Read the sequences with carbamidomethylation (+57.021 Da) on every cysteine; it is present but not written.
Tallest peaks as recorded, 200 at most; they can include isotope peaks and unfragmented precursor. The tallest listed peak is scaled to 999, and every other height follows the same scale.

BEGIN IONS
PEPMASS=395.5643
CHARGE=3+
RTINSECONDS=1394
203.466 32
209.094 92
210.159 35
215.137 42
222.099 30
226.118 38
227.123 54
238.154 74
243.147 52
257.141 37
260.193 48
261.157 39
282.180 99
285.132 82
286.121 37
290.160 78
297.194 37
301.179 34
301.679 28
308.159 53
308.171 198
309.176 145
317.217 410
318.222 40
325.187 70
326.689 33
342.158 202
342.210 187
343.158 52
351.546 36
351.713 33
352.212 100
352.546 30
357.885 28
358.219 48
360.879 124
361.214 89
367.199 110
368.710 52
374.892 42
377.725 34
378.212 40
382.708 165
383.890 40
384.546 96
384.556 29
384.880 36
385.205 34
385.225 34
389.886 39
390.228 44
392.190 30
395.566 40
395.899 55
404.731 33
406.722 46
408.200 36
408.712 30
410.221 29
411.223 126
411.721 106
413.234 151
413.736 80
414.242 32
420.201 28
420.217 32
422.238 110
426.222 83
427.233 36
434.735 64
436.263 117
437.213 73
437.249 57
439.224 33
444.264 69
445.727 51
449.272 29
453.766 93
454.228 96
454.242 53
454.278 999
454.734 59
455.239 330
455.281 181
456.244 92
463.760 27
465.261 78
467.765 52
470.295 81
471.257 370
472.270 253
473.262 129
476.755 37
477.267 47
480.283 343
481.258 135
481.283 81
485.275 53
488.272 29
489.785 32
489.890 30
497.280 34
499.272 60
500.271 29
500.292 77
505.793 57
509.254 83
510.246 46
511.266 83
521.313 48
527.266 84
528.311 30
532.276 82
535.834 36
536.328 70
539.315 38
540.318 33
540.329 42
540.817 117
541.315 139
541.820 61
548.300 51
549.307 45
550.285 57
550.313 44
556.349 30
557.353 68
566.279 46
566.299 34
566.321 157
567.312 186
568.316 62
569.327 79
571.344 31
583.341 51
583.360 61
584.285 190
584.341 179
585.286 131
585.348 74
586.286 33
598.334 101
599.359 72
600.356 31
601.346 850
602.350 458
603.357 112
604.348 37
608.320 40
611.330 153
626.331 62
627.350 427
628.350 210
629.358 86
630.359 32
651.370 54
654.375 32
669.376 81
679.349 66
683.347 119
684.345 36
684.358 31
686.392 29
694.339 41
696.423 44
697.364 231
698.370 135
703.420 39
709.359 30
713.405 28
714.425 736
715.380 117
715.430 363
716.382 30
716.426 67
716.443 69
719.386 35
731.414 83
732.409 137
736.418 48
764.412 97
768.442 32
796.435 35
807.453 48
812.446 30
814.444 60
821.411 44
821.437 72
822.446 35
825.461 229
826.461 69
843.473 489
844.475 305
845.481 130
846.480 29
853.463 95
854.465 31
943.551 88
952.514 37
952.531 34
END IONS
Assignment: NKVEIFHGLK (confident, 99%)
PTMs: none
Explained intensity: 47%
Bond coverage: 7 of 9
Neutral mass: 1183.671 Da
Order not fixed by the main ion series: N1-K2, L9-K10
Interpreted peaks:
- 226.118: b2-NH3
- 227.123: b4-H2O++
- 243.147: b2
- 260.193: y2
- 301.179: y5++
- 308.171: internal HGL
- 317.217: y3
- 318.222: y3 isotope
- 325.187: b3-NH3
- 342.158: internal FHG
- 342.210: b3
- 343.158: internal FHG isotope
- 389.886: parent-NH3+++
- 395.566: parent+++
- 395.899: parent+++ isotope
- 413.234: y7-H2O++
- 413.736: y7-H2O++ isotope
- 414.242: y7-H2O++ 2nd isotope
- 422.238: y7++
- 426.222: b7-NH3++
- 434.735: b7++
- 436.263: y4-H2O
- 437.249: y4-NH3
- 454.228: b4-NH3
- 454.242: b8-H2O++
- 454.278: y4
- 455.239: internal IFHG
- 455.281: y4 isotope
- 456.244: internal IFHG isotope
- 470.295: internal KVEI
- 471.257: b4
- 556.349: a5
- 566.321: b5-H2O
- 567.312: b5-NH3
- 568.316: b5-NH3 isotope
- 584.341: b5
- 585.348: b5 isotope
- 601.346: y5
- 602.350: y5 isotope
- 603.357: y5 2nd isotope
- 713.405: b6-H2O
- 714.425: y6
- 715.430: y6 isotope
- 731.414: b6
- 825.461: y7-H2O
- 826.461: y7-H2O isotope
- 843.473: y7
- 844.475: y7 isotope
- 845.481: y7 2nd isotope
- 846.480: y7 3rd isotope

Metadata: Biological source: Adineta vaga. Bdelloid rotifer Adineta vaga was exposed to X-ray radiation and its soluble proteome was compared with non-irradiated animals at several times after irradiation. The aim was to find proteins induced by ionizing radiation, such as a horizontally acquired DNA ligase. Sample details: material: whole animal soluble protein extract. Enzyme: trypsin. Measurements were performed with timsTOF Pro as the instrument.